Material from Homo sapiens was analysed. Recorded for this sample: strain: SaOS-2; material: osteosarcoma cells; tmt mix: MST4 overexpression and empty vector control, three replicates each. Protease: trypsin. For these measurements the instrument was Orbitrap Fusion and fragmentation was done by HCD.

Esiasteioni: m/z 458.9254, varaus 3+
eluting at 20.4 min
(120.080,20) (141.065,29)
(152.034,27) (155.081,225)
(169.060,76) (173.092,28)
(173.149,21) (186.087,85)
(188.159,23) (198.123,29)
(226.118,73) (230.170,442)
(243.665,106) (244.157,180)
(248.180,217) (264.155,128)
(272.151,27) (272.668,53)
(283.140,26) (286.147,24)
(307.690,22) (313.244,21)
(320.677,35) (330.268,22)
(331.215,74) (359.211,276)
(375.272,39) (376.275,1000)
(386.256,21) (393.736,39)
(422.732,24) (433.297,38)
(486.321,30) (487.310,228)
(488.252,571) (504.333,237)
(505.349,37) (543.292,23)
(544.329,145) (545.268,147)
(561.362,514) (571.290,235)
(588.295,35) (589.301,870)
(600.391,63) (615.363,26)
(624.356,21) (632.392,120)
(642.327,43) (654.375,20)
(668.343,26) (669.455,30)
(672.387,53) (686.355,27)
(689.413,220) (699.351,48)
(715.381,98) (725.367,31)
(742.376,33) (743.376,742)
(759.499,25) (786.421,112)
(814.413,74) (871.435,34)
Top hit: [+229.1629]-EETPGAGQK[+229.1629]
Chance of being right: 0.99
Mods: a TMT 6/10/11-plex tag on the N-terminus and a TMT 6/10/11-plex tag on K9
Chemical formula: C53[13C]8H101N13[15N]2O20
Precursor mass error: -0.9 ppm
Bonds covered: 8 of 8
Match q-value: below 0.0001
Protein match: Equilibrative nucleobase transporter 1 (SLC43A3, Q8NBI5)
Protein positions: 256-264
Organism: Homo sapiens
Measured neutral mass: 1373.754 Da
Annotation:
* 376.275 = y1
* 589.301 = b3
* 743.376 = b5
* 488.252 = b2
* 230.170 = cleaved tag
* 359.211 = b1
* 504.333 = y2
* 571.290 = b3-H2O
* 487.310 = y2-NH3
* 155.081 = int PG
* 689.413 = y5
* 244.157 = y2-NH3++
* 544.329 = y3-NH3
* 632.392 = y4
* 786.421 = a6
* 715.381 = a5
* 186.087 = int GQ
* 814.413 = b6
* 331.215 = a1
* 226.118 = int PGA
* 672.387 = y5-NH3
* 272.668 = y3-NH3++
* 393.736 = y6++
* 871.435 = b7
* 725.367 = b5-H2O
* 486.321 = y2-H2O
* 686.355 = b4
* 668.343 = b4-H2O
* 615.363 = y4-NH3
* 283.140 = int PGAG